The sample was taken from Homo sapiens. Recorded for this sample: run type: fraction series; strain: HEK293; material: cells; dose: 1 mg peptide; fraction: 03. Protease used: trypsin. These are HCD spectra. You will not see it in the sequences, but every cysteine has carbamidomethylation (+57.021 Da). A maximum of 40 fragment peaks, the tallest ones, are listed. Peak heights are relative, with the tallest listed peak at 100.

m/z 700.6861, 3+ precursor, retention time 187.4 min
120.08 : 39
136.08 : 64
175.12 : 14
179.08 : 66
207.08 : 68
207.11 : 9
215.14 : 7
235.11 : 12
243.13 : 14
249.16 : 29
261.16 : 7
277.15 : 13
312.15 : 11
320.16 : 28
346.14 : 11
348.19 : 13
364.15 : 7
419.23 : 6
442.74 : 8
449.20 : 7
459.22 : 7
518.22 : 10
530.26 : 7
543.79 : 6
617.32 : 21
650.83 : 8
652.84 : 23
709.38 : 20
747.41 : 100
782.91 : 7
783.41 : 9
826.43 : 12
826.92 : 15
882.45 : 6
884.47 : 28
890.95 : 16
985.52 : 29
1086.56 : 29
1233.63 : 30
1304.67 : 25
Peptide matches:
1) [Carbamyl]-YLESFLAFTTHPSQFLR, 0.99
Calculated mass: 2099.0476 Da
Explained intensity: 89%
Cleavages seen: 12 of 16
Protein: Exportin-5 (XPO5, Q9HAV4)
Location: 352-368
Species: Homo sapiens
Neutral mass: 2099.036 Da
Order not fixed by the main ion series: P12-L16
Fragment assignments: 175.12 y1, 747.41 y6, 884.47 y7, 442.74 y7^2, 985.52 y8, 1086.56 y9, 543.79 y9^2, 1233.63 y10, 617.32 y10^2, 1304.67 y11, 652.84 y11^2, 709.38 y12^2, 782.91 y13^2, 826.43 y14^2, 890.95 y15^2, 207.08 b1, 320.16 b2, 449.20 b3, 518.22 b4-18, 179.08 a1, 207.11 internal-SF-28, 215.14 internal-LE-28, 235.11 internal-SF, 243.13 internal-LE, 261.16 internal-FL, 346.14 internal-ESF-18, 348.19 internal-SFL, 364.15 internal-ESF, 419.23 internal-SFLA, 120.08 Imm-F, 136.08 Imm-Y, 783.41 y13^2 13C